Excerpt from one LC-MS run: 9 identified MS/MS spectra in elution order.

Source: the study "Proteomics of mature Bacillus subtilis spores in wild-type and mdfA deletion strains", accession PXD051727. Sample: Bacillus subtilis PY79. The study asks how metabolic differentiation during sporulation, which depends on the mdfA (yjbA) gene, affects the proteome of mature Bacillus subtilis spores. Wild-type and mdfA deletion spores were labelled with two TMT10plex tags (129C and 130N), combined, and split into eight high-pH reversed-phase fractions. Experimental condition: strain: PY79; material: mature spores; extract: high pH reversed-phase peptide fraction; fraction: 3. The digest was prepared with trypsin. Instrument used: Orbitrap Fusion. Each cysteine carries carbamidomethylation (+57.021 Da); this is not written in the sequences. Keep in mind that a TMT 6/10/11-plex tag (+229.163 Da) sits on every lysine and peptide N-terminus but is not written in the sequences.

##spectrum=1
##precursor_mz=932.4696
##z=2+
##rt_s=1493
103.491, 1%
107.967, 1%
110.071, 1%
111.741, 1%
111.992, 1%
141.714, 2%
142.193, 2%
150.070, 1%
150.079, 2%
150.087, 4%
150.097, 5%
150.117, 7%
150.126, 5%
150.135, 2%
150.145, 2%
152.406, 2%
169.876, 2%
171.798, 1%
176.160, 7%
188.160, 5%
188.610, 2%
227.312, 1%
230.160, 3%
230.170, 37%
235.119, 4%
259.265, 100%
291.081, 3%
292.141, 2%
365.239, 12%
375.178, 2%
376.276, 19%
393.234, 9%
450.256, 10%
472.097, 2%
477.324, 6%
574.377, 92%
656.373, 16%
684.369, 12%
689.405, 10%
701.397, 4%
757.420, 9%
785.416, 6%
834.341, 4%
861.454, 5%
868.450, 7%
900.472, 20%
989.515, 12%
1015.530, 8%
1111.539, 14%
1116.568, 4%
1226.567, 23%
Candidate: YGPHTM(ox)AGDDPTK
P(correct): 0.99
Alternatives: none close
Chemical formula: C75[13C]8H128N18[15N]2O26S | Bond coverage: 9 of 12
Annotation: y3 (574.38); tag ion (230.17); b10-CH4SO (1226.57); parent-CH4SO++ (900.47); y1 (376.28); a4 (656.37); b9-CH4SO (1111.54); a1 (365.24); b4 (684.37); y4 (689.41); b2 (450.26); b1 (393.23); a5 (757.42); y8-CH4SO (1015.53); b6-CH4SO (868.45); y2 (477.32); b5 (785.42); y6 (861.45); y9-CH4SO (1116.57); GPH internal (292.14); H immonium (110.07)

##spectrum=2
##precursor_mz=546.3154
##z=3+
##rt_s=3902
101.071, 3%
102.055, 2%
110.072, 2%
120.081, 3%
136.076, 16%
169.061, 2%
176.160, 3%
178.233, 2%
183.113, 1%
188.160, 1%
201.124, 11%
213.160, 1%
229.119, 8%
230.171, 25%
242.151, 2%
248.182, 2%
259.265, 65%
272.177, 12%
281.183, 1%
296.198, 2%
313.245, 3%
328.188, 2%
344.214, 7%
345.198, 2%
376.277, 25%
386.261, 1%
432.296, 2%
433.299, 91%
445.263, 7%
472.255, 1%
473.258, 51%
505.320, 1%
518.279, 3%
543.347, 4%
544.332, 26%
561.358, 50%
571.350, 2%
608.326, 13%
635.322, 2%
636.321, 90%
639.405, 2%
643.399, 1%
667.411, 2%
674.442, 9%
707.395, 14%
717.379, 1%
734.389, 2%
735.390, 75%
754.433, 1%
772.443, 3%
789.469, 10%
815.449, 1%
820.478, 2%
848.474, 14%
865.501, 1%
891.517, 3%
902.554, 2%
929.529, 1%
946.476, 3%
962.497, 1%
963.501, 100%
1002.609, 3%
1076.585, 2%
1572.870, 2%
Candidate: NEYVLDIQGK
P(correct): 0.99
Alternatives: none close
Chemical formula: C68[13C]8H123N15[15N]2O22 | Bond coverage: 9 of 9
Annotation: b6 (963.50); y2 (433.30); b3 (636.32); b4 (735.39); b2 (473.26); y3 (561.36); y3-NH3 (544.33); y1 (376.28); tag ion (230.17); Y immonium (136.08); a4 (707.40); b5 (848.47); a3 (608.33); LD-CO internal (201.12); y5 (789.47); y4 (674.44); LD internal (229.12); a2 (445.26); b1 (344.21); y3-H2O (543.35); y5-NH3 (772.44); b6-NH3 (946.48); Q immonium (101.07); VLD internal (328.19); b7 (1076.59); y6 (902.55); E immonium (102.06); a5 (820.48); IQ internal (242.15); y3++ (281.18); VL internal (213.16); b4-H2O (717.38)

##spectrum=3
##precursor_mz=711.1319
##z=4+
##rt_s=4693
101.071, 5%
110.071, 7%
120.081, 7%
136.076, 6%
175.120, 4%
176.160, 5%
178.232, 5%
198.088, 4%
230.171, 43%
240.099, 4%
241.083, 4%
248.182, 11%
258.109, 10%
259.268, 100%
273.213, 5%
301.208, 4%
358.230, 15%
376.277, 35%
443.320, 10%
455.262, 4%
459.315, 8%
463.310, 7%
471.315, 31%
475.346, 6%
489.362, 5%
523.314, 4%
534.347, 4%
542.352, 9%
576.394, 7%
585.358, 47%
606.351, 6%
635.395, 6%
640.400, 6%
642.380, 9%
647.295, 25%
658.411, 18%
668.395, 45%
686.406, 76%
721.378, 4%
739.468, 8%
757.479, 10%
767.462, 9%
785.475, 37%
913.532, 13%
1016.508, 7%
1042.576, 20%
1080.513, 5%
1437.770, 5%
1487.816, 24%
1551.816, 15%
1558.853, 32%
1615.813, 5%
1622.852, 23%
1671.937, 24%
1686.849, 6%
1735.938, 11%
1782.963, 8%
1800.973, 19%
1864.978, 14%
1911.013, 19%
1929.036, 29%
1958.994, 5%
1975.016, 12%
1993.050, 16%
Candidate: AGINTVQELANKTEEDM(ox)M(ox)K
P(correct): 0.99
Alternatives: none close
Chemical formula: C111[13C]12H208N27[15N]3O41S2 | Bond coverage: 12 of 18
Annotation: b5 (686.41); b4 (585.36); b5-H2O (668.40); tag ion (230.17); b6 (785.48); y1 (376.28); b3 (471.32); y10-CH4SO (1622.85); b8 (1042.58); a5 (658.41); y13-CH4SO (1993.05); y9-CH4SO (1551.82); b2 (358.23); y12-CH4SO (1864.98); b7 (913.53); y11-CH4SO (1735.94); a3 (443.32); a6 (757.48); b6-H2O (767.46); y2-CH4SO (459.32); y10 (1686.85); y3-CH4SO (606.35); y9 (1615.81); y7-CH4SO (1080.51); Q immonium (101.07); a1 (273.21); y8-CH4SO (1437.77); y2 (523.31); y4-CH4SO (721.38); b1 (301.21)

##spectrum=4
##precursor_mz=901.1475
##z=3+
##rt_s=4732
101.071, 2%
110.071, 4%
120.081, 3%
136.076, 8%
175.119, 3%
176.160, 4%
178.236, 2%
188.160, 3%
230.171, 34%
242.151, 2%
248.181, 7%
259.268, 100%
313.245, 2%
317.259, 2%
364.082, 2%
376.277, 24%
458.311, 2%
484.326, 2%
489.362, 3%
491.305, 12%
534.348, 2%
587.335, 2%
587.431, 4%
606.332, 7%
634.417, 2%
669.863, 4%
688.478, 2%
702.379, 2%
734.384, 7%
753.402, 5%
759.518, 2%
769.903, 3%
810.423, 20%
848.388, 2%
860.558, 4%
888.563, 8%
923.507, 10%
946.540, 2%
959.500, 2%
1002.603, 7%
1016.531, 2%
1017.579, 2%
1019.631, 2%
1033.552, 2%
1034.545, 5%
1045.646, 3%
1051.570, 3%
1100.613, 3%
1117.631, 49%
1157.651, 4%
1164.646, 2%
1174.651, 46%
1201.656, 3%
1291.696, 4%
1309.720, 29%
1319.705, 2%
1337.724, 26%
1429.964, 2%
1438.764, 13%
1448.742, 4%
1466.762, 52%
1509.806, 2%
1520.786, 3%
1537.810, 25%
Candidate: KTAENDGYEAIQLGFDDK
P(correct): 0.99
Alternatives: none close
Chemical formula: C111[13C]12H192N25[15N]3O39 | Bond coverage: 17 of 17
Annotation: b9 (1466.76); b6 (1117.63); b7 (1174.65); tag ion (230.17); a8 (1309.72); b8 (1337.72); b10 (1537.81); y1 (376.28); y5 (810.42); a9 (1438.76); y2 (491.31); y6 (923.51); b4 (888.56); Y immonium (136.08); b5 (1002.60); y3 (606.33); y4 (753.40); y7-NH3 (1034.55); b9-H2O (1448.74); b1 (587.43); F immonium (120.08); b6-NH3 (1100.61); y7 (1051.57); b8-H2O (1319.71); IQ internal (242.15); y7-H2O (1033.55); a10 (1509.81); b2 (688.48); y8 (1164.65); b3 (759.52); Q immonium (101.07)

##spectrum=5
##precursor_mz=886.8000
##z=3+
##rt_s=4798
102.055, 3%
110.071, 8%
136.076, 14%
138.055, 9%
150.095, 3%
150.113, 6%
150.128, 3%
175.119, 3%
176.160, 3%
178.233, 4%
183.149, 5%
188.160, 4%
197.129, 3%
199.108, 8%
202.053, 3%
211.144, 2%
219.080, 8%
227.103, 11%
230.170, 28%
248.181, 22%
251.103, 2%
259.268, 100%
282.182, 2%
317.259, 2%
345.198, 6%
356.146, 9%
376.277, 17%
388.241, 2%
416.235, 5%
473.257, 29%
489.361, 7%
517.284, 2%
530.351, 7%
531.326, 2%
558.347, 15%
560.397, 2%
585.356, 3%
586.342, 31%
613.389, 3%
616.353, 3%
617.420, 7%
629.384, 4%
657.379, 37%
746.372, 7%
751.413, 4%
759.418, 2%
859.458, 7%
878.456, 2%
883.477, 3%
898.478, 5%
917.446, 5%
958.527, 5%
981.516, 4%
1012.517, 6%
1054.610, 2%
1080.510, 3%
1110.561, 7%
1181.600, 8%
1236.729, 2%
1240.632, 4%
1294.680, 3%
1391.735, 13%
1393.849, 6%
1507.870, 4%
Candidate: CGIGEIVIPENEPGSSIM(ox)PGK
P(correct): 0.90
Alternatives: none close
Chemical formula: C109[13C]8H194N26[15N]2O37S2 | Bond coverage: 5 of 20
Annotation: tag ion (230.17); y1 (376.28); y3 (530.35); b5 (746.37); b6 (859.46); b7 (958.53); E immonium (102.06); y4-CH4SO (613.39); y9-CH4SO (1054.61)

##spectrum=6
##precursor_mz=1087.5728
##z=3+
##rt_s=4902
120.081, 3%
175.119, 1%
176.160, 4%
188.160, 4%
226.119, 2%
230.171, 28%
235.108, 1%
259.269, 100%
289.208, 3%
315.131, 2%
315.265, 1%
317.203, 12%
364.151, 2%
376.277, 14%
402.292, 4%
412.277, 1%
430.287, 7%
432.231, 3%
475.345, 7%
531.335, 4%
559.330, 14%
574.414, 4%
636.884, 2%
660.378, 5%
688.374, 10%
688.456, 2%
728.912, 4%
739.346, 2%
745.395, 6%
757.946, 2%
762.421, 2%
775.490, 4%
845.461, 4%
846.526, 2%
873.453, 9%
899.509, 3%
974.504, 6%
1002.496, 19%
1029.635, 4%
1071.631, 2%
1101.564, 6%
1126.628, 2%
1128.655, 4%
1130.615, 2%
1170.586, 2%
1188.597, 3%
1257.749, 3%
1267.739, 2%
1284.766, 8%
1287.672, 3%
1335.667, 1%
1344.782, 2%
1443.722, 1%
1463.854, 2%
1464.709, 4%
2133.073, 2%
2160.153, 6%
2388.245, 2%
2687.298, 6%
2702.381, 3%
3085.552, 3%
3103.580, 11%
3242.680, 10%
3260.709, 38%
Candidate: SLEEGQEVSFEIVEGNRGPQASNVVK
P(correct): 0.99
Alternatives: none close
Chemical formula: C135[13C]8H232N36[15N]2O48 | Bond coverage: 20 of 25
Annotation: parent (3260.71); tag ion (230.17); b7 (1002.50); b3 (559.33); y1 (376.28); b1 (317.20); b4 (688.37); b6 (873.45); y10 (1284.77); y2 (475.35); b2 (430.29); b23 (2687.30); y18 (2160.15); b8 (1101.56); a7 (974.50); b5 (745.40); a4 (660.38); y3 (574.41); y9 (1128.66); a2 (402.29); y5 (775.49); a3 (531.34); b11 (1464.71); a6 (845.46); a1 (289.21); b9 (1188.60); y23 (2702.38); F immonium (120.08); y10-NH3 (1267.74); EGQ internal (315.13); PQ internal (226.12); b9-H2O (1170.59); y8 (1071.63); y6 (846.53); y4 (688.46); b17 (2133.07); SFE internal (364.15); b2-H2O (412.28); b10 (1335.67); SF internal (235.11)

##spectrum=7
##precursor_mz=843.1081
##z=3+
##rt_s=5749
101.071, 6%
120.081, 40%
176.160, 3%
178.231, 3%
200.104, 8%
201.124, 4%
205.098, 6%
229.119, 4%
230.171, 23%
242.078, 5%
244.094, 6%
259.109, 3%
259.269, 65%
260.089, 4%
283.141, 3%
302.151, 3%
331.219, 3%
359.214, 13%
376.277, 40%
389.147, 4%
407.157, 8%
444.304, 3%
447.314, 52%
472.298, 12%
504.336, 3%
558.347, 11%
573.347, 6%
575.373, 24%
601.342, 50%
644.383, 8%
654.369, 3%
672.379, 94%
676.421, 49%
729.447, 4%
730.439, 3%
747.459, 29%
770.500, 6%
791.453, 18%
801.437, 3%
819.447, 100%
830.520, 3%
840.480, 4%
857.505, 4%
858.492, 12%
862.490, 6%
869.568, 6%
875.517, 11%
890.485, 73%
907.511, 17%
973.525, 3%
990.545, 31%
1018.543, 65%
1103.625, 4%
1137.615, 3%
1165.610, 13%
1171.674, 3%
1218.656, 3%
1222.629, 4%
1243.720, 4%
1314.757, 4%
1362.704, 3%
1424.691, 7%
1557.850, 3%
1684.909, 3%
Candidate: ELEAFAQFGSDLDQATQAK
P(correct): 0.99
Alternatives: none close
Chemical formula: C106[13C]8H177N25[15N]2O37 | Bond coverage: 18 of 18
Annotation: b5 (819.45); b4 (672.38); b6 (890.49); b7 (1018.54); y2 (447.31); b3 (601.34); y4 (676.42); y1 (376.28); F immonium (120.08); y7 (990.55); y5 (747.46); y3 (575.37); tag ion (230.17); a5 (791.45); b1 (359.21); b8 (1165.61); b2 (472.30); y6-NH3 (858.49); y6 (875.52); y3-NH3 (558.35); a4 (644.38); AQ internal (200.10); FGSD internal (407.16); b11 (1424.69); a3 (573.35); DQ internal (244.09); Q immonium (101.07); a6 (862.49); FG internal (205.10); GSD-H2O internal (242.08); DL-CO internal (201.12); b9 (1222.63); y6-H2O (857.51); DL internal (229.12); y5-H2O (729.45); y8 (1103.63); GSD internal (260.09); a2 (444.30); a1 (331.22); y7-NH3 (973.53); b5-H2O (801.44); b4-H2O (654.37); a8 (1137.62); y5-NH3 (730.44); y11 (1362.70); y9 (1218.66)

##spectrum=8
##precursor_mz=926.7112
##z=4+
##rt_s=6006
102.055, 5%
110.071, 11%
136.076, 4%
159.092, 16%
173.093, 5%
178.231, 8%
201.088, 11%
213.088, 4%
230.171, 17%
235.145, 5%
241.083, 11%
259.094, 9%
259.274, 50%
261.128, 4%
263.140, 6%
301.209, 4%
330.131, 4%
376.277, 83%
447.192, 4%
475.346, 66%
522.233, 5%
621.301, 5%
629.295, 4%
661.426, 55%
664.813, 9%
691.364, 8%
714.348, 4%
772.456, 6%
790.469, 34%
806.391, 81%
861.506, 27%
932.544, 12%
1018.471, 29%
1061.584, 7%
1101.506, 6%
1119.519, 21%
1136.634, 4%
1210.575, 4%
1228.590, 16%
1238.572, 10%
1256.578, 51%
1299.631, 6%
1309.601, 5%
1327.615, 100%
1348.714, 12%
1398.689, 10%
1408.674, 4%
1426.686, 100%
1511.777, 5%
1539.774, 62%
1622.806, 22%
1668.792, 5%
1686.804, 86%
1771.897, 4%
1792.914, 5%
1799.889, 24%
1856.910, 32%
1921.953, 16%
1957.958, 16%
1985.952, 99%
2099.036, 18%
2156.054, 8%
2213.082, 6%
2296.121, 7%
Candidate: AFNEDPDTHAVIM(ox)IGEIGGTAEEEAAEWVK
P(correct): 0.99
Alternatives: none close
Chemical formula: C157[13C]8H253N37[15N]2O55S | Bond coverage: 23 of 29
Annotation: b11 (1426.69); b10 (1327.62); b16 (1985.95); b13 (1686.80); y1 (376.28); b5 (806.39); y2 (475.35); b12 (1539.77); y3 (661.43); b9 (1256.58); y4 (790.47); b15 (1856.91); b7 (1018.47); y5 (861.51); b14 (1799.89); b13-CH4SO (1622.81); b8 (1119.52); b17 (2099.04); tag ion (230.17); b16-CH4SO (1921.95); a9 (1228.59); W immonium (159.09); a16 (1957.96); y6 (932.54); H immonium (110.07); EE-H2O internal (241.08); AE internal (201.09); b9-H2O (1238.57); a11 (1398.69); EE internal (259.09); b18 (2156.05); b4 (691.36); b20-H2O (2296.12); y7 (1061.58); y4-H2O (772.46); b19 (2213.08); b8-H2O (1101.51); PDTHA internal (522.23); b15-CH4SO (1792.91); a12 (1511.78); b10-H2O (1309.60); PDTHAV internal (621.30); TA internal (173.09); E immonium (102.06); b13-H2O (1668.79); b1 (301.21); M(ox)IGE internal (447.19); a14 (1771.90); AEE internal (330.13); DP internal (213.09); IM(ox) internal (261.13); b11-H2O (1408.67)

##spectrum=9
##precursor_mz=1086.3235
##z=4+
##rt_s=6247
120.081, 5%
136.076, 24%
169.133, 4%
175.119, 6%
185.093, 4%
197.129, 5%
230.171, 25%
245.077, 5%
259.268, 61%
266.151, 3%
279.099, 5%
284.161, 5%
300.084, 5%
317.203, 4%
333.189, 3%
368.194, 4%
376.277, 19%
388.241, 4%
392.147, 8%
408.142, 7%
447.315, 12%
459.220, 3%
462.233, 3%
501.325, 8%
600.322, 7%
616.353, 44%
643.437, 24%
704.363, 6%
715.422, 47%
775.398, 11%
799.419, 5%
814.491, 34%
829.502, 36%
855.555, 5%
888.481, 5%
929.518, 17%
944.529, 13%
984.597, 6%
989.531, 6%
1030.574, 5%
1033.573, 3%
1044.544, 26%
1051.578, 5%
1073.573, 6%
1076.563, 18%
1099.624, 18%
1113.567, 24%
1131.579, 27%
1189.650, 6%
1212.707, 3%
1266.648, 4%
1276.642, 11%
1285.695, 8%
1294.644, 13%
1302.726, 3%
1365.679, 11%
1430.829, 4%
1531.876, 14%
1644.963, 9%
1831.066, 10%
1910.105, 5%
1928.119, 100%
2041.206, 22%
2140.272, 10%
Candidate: SALDVVDDSYANGIYDEFVIPSVITKENGEPVAK
P(correct): 0.90
Alternatives: none close
Chemical formula: C187[13C]12H312N41[15N]3O63 | Bond coverage: 15 of 33
Annotation: b5 (715.42); b4 (616.35); y6 (829.50); b6 (814.49); b9 (1131.58); b8 (1044.54); tag ion (230.17); Y immonium (136.08); b9-H2O (1113.57); y4 (643.44); y1 (376.28); b7 (929.52); b10 (1294.64); y2 (447.32); b10-H2O (1276.64); b11 (1365.68); b3 (501.33); DEF internal (392.15); YDE internal (408.14); y32++++ (989.53); DE internal (245.08); y14-NH3 (1910.11); PSV internal (284.16); F immonium (120.08); YD internal (279.10); PV internal (197.13); PSVITK internal (855.56); PV-CO internal (169.13); a10 (1266.65); b2 (388.24); PS internal (185.09); b1 (317.20); PSV-H2O internal (266.15)